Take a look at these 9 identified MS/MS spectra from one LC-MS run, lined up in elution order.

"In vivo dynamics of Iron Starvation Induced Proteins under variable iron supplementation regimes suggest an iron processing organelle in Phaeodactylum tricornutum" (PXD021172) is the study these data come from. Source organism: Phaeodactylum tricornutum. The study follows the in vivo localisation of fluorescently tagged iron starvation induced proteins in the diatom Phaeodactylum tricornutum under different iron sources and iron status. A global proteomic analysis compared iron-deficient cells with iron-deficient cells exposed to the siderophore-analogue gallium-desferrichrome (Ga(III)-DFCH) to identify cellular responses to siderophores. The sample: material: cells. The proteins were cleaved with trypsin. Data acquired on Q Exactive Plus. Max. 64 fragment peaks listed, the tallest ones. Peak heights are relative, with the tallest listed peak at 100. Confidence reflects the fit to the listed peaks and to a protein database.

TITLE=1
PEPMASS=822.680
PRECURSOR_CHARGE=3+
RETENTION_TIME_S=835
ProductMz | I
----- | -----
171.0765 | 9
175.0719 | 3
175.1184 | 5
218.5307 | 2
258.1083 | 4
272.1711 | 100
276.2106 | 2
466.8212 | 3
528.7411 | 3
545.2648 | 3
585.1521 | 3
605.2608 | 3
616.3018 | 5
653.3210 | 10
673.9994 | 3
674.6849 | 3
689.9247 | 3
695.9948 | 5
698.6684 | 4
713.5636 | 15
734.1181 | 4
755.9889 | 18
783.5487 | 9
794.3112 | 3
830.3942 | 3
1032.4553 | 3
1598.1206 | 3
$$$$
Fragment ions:
y_1 +R: 175.1184
y_2 +P: 272.1711
y_5 +SAD: 545.2648
y_6 +A: 616.3018
y_8 +DV: 830.3942
y_10 +SD: 1032.4553
b_2 +SS: 175.0719
b_3-H2O: 258.1083
b_9-H2O: 794.3112
Suggested sequence: SSTSTSSSSEHNGNASDDVASADPR
Estimated confidence: highly likely
Next best: none close
Modified residues: none
Calculated mass: 2465.0175 Da
Source protein: Methylenetetrahydrofolate reductase (NAD(P)H) (PTTT1_LOCUS32316, A0A8J9SQI1)

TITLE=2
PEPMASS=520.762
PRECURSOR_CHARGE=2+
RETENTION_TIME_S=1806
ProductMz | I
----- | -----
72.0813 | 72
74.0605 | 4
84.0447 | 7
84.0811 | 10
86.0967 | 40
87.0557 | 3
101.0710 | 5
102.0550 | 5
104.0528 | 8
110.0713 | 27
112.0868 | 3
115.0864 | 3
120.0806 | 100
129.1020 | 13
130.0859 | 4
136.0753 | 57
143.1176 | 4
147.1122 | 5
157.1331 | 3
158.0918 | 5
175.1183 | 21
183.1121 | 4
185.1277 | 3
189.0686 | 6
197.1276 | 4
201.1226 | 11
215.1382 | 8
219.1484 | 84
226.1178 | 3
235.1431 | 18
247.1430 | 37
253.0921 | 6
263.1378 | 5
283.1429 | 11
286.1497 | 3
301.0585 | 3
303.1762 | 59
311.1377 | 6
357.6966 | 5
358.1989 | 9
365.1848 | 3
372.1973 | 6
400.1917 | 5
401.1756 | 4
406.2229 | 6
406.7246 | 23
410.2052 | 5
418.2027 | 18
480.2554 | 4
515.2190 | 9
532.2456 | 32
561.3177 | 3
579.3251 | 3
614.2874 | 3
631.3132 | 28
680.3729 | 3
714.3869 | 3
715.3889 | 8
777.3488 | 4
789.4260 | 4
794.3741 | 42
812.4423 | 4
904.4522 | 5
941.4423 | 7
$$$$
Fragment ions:
y_1 +R: 175.1183
y_4 +AFS: 480.2554
y_5 +V: 579.3251
y_6 +T: 680.3729
b_2 +MG: 189.0686
y_1-NH3: 158.0918
y_5-H2O: 561.3177
Imm-V: 72.0813
Imm-T: 74.0605
Imm-M: 104.0528
Imm-R-NH3: 112.0868
Imm-F: 120.0806
Suggested sequence: MGATTVAFSR
Estimated confidence: almost certain
Next best: none close
Modified residues: none
Calculated mass: 1039.5121 Da
Source protein: Enoyl reductase (ER) domain-containing protein (PHATRDRAFT_30246, B7GA85)

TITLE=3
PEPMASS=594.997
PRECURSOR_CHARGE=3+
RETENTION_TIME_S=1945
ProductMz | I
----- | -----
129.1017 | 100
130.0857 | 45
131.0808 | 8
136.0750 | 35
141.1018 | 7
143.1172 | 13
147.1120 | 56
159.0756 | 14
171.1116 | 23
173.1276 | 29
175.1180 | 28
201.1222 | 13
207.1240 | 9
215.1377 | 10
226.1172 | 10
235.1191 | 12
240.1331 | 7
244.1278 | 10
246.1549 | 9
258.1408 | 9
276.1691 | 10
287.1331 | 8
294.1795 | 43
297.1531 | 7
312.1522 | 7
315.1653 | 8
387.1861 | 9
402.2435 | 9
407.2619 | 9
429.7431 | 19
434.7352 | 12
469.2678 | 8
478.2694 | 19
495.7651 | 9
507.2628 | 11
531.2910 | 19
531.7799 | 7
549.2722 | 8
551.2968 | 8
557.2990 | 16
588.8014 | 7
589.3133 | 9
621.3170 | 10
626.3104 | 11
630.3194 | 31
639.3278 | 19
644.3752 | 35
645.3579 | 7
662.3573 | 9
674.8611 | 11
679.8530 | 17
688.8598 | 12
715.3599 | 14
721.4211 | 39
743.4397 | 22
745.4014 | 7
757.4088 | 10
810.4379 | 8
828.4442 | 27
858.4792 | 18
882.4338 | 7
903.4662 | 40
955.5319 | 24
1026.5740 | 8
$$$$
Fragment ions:
y_1 +K: 147.1120
y_2 +F: 294.1795
y_3 +L: 407.2619
y_7: 721.4211
y_8 +H: 858.4792
y_8(2+): 429.7431
y_9 +P: 955.5319
y_9(2+): 478.2694
y_10 +A: 1026.5740
y_16(3+): 557.2990
b_2 +LG: 171.1116
b_4 +TD: 387.1861
b_5(2+) +K: 258.1408
b_7 +EI: 757.4088
b_8 +A: 828.4442
b_10(2+) +PH: 531.7799
b_12(2+) +GG: 588.8014
b_13(2+) +T: 639.3278
b_14(2+) +V: 688.8598
b_15(2+) +L: 745.4014
y_1-H2O: 129.1017
y_1-NH3: 130.0857
y_2-H2O: 276.1691
y_9-H2O(2+): 469.2678
b_6-H2O: 626.3104
b_8-H2O: 810.4379
b_13-H2O(2+): 630.3194
b_14-H2O(2+): 679.8530
a_2: 143.1172
p-NH3(3+): 589.3133
int(GT-CO): 131.0808
int(GT): 159.0756
int(TV-CO): 173.1276
int(TV): 201.1222
int(PH-CO): 207.1240
int(PH): 235.1191
int(DK): 244.1278
int(GGTV): 315.1653
int(PHGGTV): 549.2722
Suggested sequence: LGTDKEIAPHGGTVLFK
Estimated confidence: almost certain
Next best: none close
Modified residues: none
Calculated mass: 1781.9676 Da
Source protein: ACT domain-containing protein (PHATRDRAFT_45408, B7FXL0)

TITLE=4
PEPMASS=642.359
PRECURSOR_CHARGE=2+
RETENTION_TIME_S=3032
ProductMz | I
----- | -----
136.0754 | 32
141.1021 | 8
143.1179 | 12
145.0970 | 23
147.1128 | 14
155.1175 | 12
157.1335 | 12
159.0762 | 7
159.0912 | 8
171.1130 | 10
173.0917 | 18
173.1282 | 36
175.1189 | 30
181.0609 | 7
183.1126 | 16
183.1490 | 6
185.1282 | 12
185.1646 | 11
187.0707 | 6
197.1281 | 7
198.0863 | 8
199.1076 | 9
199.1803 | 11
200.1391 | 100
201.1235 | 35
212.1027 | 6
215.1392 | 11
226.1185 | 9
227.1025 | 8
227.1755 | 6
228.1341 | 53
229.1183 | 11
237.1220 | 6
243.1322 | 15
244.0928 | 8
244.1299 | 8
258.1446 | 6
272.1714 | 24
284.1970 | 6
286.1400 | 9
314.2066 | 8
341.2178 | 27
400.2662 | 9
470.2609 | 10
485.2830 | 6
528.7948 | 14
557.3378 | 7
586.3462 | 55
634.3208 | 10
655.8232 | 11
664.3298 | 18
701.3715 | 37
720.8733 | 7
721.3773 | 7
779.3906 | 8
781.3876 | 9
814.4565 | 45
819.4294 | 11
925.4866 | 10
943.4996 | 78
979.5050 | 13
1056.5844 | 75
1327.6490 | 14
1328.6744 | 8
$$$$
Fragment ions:
y_1 +R: 175.1189
y_2 +P: 272.1714
y_3 +K: 400.2662
y_4 +W: 586.3462
y_5 +D: 701.3715
y_6 +I: 814.4565
y_7 +E: 943.4996
y_8 +L: 1056.5844
y_8(2+): 528.7948
b_2 +NL: 228.1341
b_3 +L: 341.2178
b_4 +E: 470.2609
y_7-H2O: 925.4866
a_2: 200.1391
int(LL-CO): 199.1803
int(ID-CO): 201.1235
int(LE-CO): 215.1392
int(LL): 227.1755
int(ID): 229.1183
int(LE): 243.1322
Imm-W: 159.0912
Suggested sequence: NLLEIDWKPR
Estimated confidence: almost certain
Next best: none close
Modified residues: none
Calculated mass: 1282.7034 Da
Source protein: Plant heme peroxidase family profile domain-containing protein (PTTT1_LOCUS8944, A0A8J9S1J7)

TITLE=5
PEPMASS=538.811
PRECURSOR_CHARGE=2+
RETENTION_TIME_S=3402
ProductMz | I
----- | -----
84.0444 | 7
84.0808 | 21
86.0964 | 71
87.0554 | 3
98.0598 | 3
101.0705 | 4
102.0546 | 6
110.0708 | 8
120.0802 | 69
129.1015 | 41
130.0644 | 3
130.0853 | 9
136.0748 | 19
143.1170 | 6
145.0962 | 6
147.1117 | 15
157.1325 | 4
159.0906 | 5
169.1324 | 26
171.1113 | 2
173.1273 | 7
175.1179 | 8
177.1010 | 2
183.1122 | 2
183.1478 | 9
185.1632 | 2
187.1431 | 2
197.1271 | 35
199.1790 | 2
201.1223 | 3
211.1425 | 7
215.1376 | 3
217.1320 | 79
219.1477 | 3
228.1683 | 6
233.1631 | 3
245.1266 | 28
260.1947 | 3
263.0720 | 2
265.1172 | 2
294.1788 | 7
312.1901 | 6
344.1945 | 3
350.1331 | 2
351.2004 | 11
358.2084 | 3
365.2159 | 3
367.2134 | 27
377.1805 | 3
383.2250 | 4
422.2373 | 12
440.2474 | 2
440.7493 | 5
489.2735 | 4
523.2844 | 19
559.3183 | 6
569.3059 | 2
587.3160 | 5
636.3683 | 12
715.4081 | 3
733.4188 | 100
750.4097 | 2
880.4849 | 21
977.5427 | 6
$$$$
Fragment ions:
y_1 +K: 147.1117
y_2 +F: 294.1788
y_3 +G: 351.2004
y_4 +A: 422.2373
y_5 +T: 523.2844
y_6 +L: 636.3683
y_7 +P: 733.4188
y_7(2+): 367.2134
y_8 +F: 880.4849
y_8(2+): 440.7493
y_9 +P: 977.5427
y_9(2+): 489.2735
b_2 +VP: 197.1271
b_3 +F: 344.1945
y_1-H2O: 129.1015
y_1-NH3: 130.0853
y_7-H2O: 715.4081
y_7-H2O(2+): 358.2084
a_2: 169.1324
int(PL-CO): 183.1478
int(LT-CO): 187.1431
int(PL): 211.1425
int(LT): 215.1376
int(PF-CO): 217.1320
int(PF): 245.1266
int(PLT): 312.1901
int(TAGF): 377.1805
int(PLTA): 383.2250
int(PLTAG): 440.2474
int(PLTAGF): 587.3160
Imm-K-NH3: 84.0808
Imm-L/I: 86.0964
Imm-F: 120.0802
Suggested sequence: VPFPLTAGFK
Estimated confidence: almost certain
Next best: none close
Modified residues: none
Calculated mass: 1075.6066 Da
Source protein: ER membrane protein complex subunit 3 (PHATRDRAFT_22797, B7G8K6)

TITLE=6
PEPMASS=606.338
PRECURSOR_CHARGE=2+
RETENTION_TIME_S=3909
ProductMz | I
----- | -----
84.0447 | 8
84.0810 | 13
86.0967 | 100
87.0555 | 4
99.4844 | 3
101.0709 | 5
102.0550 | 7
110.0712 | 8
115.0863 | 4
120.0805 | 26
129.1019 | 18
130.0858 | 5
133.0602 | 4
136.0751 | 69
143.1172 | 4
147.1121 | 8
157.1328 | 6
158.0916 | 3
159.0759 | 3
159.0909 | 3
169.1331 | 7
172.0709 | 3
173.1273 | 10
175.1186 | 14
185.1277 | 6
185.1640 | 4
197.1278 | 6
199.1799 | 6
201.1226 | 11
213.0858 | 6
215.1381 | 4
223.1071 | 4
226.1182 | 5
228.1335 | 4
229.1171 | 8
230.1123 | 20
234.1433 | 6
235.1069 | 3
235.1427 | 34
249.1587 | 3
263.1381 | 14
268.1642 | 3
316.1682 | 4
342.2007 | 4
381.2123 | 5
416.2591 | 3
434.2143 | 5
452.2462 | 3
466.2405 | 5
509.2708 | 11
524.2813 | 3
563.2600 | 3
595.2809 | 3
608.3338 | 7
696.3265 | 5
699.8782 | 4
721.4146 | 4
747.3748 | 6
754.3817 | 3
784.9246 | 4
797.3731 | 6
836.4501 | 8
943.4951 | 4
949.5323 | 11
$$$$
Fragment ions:
y_1 +K: 147.1121
y_2 +S: 234.1433
y_3 +F: 381.2123
y_4 +A: 452.2462
y_5 +G: 509.2708
y_6 +V: 608.3338
y_7 +L: 721.4146
y_8 +D: 836.4501
y_9 +L: 949.5323
b_2 +VY: 263.1381
y_1-H2O: 129.1019
y_1-NH3: 130.0858
a_2: 235.1427
int(LD-CO): 201.1226
int(VGA): 228.1335
int(LD): 229.1171
int(FS): 235.1069
int(LDL): 342.2007
Imm-K-NH3: 84.0810
Imm-L/I: 86.0967
Imm-F: 120.0805
Imm-Y: 136.0751
Suggested sequence: VYLDLVGAFSK
Estimated confidence: almost certain
Next best: none close
Modified residues: none
Calculated mass: 1210.6598 Da
Source protein: COP9 SigNalosome subunit 3 (CSN3, B5Y3C0)
Probable co-eluting peptide: M[Oxidation]TAEFIYPVAIEAGMR [z=3] - y_1 175.1186, y_4 434.2143, y_5 563.2600, y_7 747.3748, y_9 943.4951

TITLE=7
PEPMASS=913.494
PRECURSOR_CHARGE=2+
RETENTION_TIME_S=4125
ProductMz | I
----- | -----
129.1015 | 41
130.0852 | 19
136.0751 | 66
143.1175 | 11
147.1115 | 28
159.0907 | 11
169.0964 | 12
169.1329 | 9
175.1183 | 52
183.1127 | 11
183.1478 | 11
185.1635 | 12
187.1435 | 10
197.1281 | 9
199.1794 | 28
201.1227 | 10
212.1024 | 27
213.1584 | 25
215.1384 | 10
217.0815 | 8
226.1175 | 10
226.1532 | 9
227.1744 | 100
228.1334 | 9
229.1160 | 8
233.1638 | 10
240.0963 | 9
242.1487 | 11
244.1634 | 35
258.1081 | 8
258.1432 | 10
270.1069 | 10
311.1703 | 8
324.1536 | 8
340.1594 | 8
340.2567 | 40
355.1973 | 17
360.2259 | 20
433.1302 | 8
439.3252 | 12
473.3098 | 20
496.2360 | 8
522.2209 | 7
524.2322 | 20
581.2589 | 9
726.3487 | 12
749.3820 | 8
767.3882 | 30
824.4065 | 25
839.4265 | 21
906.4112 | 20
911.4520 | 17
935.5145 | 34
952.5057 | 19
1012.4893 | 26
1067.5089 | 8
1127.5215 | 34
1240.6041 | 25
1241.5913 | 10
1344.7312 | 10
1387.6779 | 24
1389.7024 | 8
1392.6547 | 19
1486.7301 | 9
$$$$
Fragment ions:
y_1 +K: 147.1115
y_2 +P: 244.1634
y_7: 767.3882
y_8 +G: 824.4065
y_9 +S: 911.4520
y_10 +T: 1012.4893
y_11 +D: 1127.5215
y_12 +I: 1240.6041
y_13 +F: 1387.6779
y_14 +V: 1486.7301
b_2 +LL: 227.1744
b_3 +I: 340.2567
b_4 +V: 439.3252
y_1-H2O: 129.1015
y_1-NH3: 130.0852
y_2-H2O: 226.1532
y_3-H2O: 355.1973
y_7-H2O: 749.3820
a_2: 199.1794
int(IV-CO): 185.1635
int(ID-CO): 201.1227
int(IV): 213.1584
int(DT): 217.0815
int(ID): 229.1160
int(PPE): 324.1536
int(IVF): 360.2259
int(LIVF): 473.3098
int(PPEAE): 524.2322
Suggested sequence: LLIVFIDTSGPPEAEPK
Estimated confidence: highly likely
Next best: none close
Modified residues: none
Calculated mass: 1824.9873 Da
Source protein: Exportin-1 (PTTT1_LOCUS33300, A0A8J9X6S1)

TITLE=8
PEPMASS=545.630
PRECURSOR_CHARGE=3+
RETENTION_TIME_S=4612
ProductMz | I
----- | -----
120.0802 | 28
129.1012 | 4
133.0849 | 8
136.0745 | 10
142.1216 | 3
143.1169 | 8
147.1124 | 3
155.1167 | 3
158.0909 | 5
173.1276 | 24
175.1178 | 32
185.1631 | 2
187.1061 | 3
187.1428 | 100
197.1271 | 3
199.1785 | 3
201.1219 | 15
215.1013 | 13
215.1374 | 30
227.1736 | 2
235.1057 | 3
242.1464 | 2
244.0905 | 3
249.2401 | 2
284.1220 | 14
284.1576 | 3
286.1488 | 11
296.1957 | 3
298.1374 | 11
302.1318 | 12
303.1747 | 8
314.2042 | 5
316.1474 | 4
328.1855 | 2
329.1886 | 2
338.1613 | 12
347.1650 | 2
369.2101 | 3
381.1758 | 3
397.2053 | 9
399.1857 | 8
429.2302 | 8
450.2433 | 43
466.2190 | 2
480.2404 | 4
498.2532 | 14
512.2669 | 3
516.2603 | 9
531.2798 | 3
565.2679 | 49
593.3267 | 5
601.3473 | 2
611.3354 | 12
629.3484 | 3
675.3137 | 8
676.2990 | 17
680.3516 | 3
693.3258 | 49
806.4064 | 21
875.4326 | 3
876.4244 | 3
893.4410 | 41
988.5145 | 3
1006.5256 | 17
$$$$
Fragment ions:
y_1 +R: 175.1178
y_2 +Q: 303.1747
y_3 +F: 450.2433
y_4 +D: 565.2679
y_5 +Q: 693.3258
y_5(2+): 347.1650
y_6 +L: 806.4064
y_7 +S: 893.4410
y_8 +L: 1006.5256
b_2 +TI: 215.1374
b_3 +V: 314.2042
b_4 +D: 429.2302
b_5 +S: 516.2603
b_6 +L: 629.3484
y_1-NH3: 158.0909
y_2-NH3: 286.1488
y_5-H2O: 675.3137
y_5-NH3: 676.2990
y_5-H2O(2+): 338.1613
y_7-H2O: 875.4326
y_7-NH3: 876.4244
y_8-H2O: 988.5145
b_2-H2O: 197.1271
b_3-H2O: 296.1957
b_5-H2O: 498.2532
b_6-H2O: 611.3354
a_2: 187.1428
a_6: 601.3473
int(SL-CO): 173.1276
int(VD-CO): 187.1061
int(LL-CO): 199.1785
int(SL): 201.1219
int(VD): 215.1013
int(LL): 227.1736
int(LQ): 242.1464
int(QD): 244.0905
int(VDS-H2O): 284.1220
int(DSL-H2O): 298.1374
int(VDS): 302.1318
int(DSL): 316.1474
int(IVD): 328.1855
Imm-F: 120.0802
Suggested sequence: TIVDSLLSLQDFQR
Estimated confidence: almost certain
Next best: none close
Modified residues: none
Calculated mass: 1633.8675 Da
Source protein: Alcohol dehydrogenase (ADH_1, B7G307)

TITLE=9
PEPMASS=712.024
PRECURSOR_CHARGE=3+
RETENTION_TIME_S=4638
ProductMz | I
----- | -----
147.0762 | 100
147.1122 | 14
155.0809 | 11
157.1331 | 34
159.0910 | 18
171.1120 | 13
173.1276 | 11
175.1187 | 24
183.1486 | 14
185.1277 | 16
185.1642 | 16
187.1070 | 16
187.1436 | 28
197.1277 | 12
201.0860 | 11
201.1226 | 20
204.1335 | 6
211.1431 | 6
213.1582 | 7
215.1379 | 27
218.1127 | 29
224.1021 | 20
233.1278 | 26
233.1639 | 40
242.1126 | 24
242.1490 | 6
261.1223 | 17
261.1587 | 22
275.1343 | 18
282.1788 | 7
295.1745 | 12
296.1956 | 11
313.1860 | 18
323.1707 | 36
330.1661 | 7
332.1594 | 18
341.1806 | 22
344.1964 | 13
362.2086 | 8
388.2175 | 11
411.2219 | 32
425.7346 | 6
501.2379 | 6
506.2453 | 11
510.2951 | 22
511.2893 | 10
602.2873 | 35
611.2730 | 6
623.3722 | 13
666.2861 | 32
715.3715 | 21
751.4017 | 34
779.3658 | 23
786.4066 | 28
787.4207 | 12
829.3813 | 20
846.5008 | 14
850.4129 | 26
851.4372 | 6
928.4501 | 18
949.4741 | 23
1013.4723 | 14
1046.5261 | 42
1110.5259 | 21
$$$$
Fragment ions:
y_1 +R: 175.1187
y_5: 666.2861
y_6 +I: 779.3658
y_7 +A: 850.4129
y_8 +Y: 1013.4723
y_9 +P: 1110.5259
b_2 +IF: 261.1587
b_3 +T: 362.2086
y_4-CH4SO: 501.2379
y_5-CH4SO: 602.2873
y_6-CH4SO: 715.3715
y_7-CH4SO: 786.4066
y_8-CH4SO: 949.4741
y_9-CH4SO: 1046.5261
y_16-H2O(2+): 928.4501
b_3-H2O: 344.1964
a_2: 233.1639
Suggested sequence: IFTIDVTSFPYAITNEM[Oxidation]R
Estimated confidence: highly likely
Next best: none close
Modified residues: oxidation on M17
Calculated mass: 2133.0452 Da
Source protein: Phytase-like domain-containing protein (PHATRDRAFT_47612, B7G4A0)